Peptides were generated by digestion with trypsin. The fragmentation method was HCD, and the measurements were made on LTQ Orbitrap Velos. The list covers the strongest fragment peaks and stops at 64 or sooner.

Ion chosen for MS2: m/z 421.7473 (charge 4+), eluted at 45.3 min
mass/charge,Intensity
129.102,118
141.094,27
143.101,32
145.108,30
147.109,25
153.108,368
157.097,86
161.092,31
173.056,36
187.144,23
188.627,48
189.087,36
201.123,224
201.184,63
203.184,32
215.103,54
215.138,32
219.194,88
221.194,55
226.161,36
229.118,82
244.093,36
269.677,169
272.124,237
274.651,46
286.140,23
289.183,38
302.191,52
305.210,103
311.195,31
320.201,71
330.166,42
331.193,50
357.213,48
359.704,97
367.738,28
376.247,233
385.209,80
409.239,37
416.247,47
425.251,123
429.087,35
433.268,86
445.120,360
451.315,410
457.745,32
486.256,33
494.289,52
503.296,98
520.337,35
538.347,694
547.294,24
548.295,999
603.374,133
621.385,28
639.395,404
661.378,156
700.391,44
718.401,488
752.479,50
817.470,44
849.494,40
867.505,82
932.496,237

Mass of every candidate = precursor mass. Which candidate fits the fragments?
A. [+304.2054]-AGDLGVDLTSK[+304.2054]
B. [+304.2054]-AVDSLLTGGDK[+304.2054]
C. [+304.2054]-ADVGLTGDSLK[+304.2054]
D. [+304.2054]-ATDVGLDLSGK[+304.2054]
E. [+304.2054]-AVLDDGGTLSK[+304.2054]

Pick A, [+304.2054]-AGDLGVDLTSK[+304.2054]. Matched b and y fragment ions: 15 for A, 3 for B, 3 for C, 3 for D and 7 for E.

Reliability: 0.99
Ions assigned:
129.10,GV-CO internal
157.10,GV internal
161.09,TS-CO internal
173.06,GD internal
187.14,LT-CO internal
189.09,TS internal
201.12,DL-CO internal
215.10,VD internal
215.14,LT internal
226.16,y1++
229.12,DL internal
269.68,y2++
272.12,GVD internal
286.14,GDL internal
305.21,intact tag
311.20,y3-H2O++
320.20,y3++
330.17,DLT internal
367.74,y4-H2O++
376.25,b1
385.21,DLGV internal
425.25,y5-H2O++
433.27,b2
451.32,y1
503.30,y7-H2O++
520.34,y2-H2O
538.35,y2
548.30,b3
621.39,y3-H2O
639.40,y3
661.38,b4
700.39,b5-H2O
718.40,b5
752.48,y4
817.47,b6
849.49,y5-H2O
867.51,y5
932.50,b7